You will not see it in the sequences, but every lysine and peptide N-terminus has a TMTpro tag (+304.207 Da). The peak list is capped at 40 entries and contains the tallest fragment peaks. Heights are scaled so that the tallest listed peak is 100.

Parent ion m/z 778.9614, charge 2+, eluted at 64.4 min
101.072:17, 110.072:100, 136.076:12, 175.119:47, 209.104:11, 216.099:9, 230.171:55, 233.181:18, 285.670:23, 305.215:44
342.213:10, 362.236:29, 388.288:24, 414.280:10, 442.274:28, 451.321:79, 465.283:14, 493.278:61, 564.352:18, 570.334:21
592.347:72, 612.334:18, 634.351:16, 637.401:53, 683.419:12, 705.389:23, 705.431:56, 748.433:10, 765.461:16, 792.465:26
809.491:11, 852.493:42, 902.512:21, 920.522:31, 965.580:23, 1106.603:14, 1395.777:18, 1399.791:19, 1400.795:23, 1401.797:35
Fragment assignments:
  101.072 imm. Q
  216.099 internal-SQ
  305.215 tag ion
  362.236 b1
  451.321 y1
  465.283 a2
  493.278 b2
  564.352 a3
  592.347 b3
  637.401 y2
  705.431 b4
  748.433 y3-NH3
  765.461 y3
  792.465 b5
  852.493 y4
  902.512 b6-H2O
  920.522 b6
  965.580 y5
  1106.603 b7
ID: GMVLSQWK
Confidence: 99%
Formula: C59[13C]14H119N13[15N]4O17S
Precursor mass error: +2.6 ppm
Intensity explained: 54%
Backbone bonds with an ion: 7 of 7
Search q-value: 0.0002

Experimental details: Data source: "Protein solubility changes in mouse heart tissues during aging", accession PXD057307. The sample originates from Mus musculus. The sample: material: heart tissue; fraction: 40. Protease used: trypsin. Acquisition: HCD on Q Exactive HF.